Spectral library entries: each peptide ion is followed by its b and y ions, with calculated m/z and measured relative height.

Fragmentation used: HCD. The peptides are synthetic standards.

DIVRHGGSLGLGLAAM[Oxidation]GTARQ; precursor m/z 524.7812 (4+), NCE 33
147.076 (8) "y1"
229.118 (3) "b2"
303.178 (3) "y2"
340.163 (7) "y6++"
368.198 (2) "b7++"
374.215 (9) "y3"
375.682 (6) "y7++"
388.216 (1) "b12+++"
411.200 (1) "y8++"
411.714 (7) "b8++"
449.589 (1) "b14+++"
468.257 (5) "b9++"
475.262 (7) "y4"
484.288 (2) "b4"
496.767 (32) "b10++"
532.284 (46) "y5"
553.309 (14) "b11++"
581.820 (100) "b12++"
621.347 (2) "b5"
638.362 (28) "b13++"
673.881 (21) "b14++"
679.319 (14) "y6"
709.399 (5) "b15++"
750.356 (6) "y7"
821.393 (2) "y8"
822.422 (2) "b8"
992.527 (2) "b10"
1162.633 (2) "b12"

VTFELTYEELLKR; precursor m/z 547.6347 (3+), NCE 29
175.119 (12) "y1"
201.123 (30) "b2"
303.214 (7) "y2"
416.298 (8) "y3"
475.769 (14) "y7++"
477.234 (2) "b4"
526.293 (32) "y8++"
529.382 (10) "y4"
582.835 (53) "y9++"
647.356 (41) "y10++"
658.425 (14) "y5"
720.890 (100) "y11++"
771.414 (51) "y12++"
787.467 (27) "y6"
950.531 (39) "y7"
1051.578 (46) "y8"
1164.662 (24) "y9"
1293.705 (8) "y10"

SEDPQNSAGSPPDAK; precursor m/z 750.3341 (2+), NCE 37
147.113 (6) "y1"
217.082 (13) "b2"
218.150 (19) "y2"
332.109 (10) "b3"
333.177 (5) "y3"
429.162 (2) "b4"
430.230 (17) "y4"
527.282 (100) "y5"
557.220 (3) "b5"
584.783 (8) "y12++"
614.314 (10) "y6"
642.297 (2) "y13++"
671.336 (20) "y7"
742.373 (16) "y8"
758.295 (2) "b7"
829.405 (15) "y9"
943.448 (17) "y10"
1071.506 (3) "y11"
1168.559 (6) "y12"

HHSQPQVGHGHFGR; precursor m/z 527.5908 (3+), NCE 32
138.066 (2) "b2++"
175.119 (9) "y1"
232.140 (9) "y2"
258.638 (5) "y4++"
275.125 (71) "b2"
287.148 (8) "y5++"
355.678 (31) "y6++"
358.167 (19) "b6++"
362.157 (4) "b3"
379.209 (15) "y3"
384.188 (14) "y7++"
433.723 (14) "y8++"
436.212 (5) "b8++"
490.216 (29) "b4"
504.742 (5) "b9++"
516.268 (23) "y4"
533.252 (6) "b10++"
546.278 (100) "y10++"
573.289 (50) "y5"
653.824 (44) "y12++"
710.348 (25) "y6"
715.327 (19) "b6"
722.353 (34) "y13++"
767.370 (56) "y7"
814.395 (4) "b7"
866.438 (24) "y8"
871.417 (15) "b8"
994.497 (4) "y9"
1091.549 (38) "y10"
1219.608 (5) "y11"

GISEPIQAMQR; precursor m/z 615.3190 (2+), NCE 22
171.113 (9) "b2"
175.119 (4) "y1"
258.145 (12) "b3"
303.178 (3) "y2"
387.187 (18) "b4"
422.229 (48) "y7++"
434.218 (5) "y3"
484.240 (1) "b5"
486.750 (8) "y8++"
505.255 (9) "y4"
530.266 (23) "y9++"
597.324 (4) "b6"
633.314 (11) "y5"
725.383 (4) "b7"
746.398 (5) "y6"
796.420 (1) "b8"
843.451 (100) "y7"
972.493 (7) "y8"
1059.525 (21) "y9"

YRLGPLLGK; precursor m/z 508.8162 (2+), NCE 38
147.113 (30) "y1"
204.134 (82) "y2"
245.642 (2) "b4++"
294.169 (19) "b5++"
317.218 (21) "y3"
320.172 (11) "b2"
350.711 (5) "b6++"
430.302 (2) "y4"
433.256 (3) "b3"
490.277 (30) "b4"
527.355 (2) "y5"
584.377 (3) "y6"
587.330 (8) "b5"
697.461 (3) "y7"
700.414 (100) "b6"
813.498 (24) "b7"
870.520 (19) "b8"

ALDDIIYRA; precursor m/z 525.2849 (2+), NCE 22
185.128 (40) "b2"
246.156 (8) "y2"
300.155 (15) "b3"
409.219 (28) "y3"
415.182 (24) "b4"
433.224 (2) "y7++"
480.761 (14) "b8++"
489.766 (6) "y8++"
522.303 (64) "y4"
528.266 (24) "b5"
635.388 (16) "y5"
641.350 (7) "b6"
750.414 (23) "y6"
804.414 (2) "b7"
865.441 (100) "y7"
978.525 (2) "y8"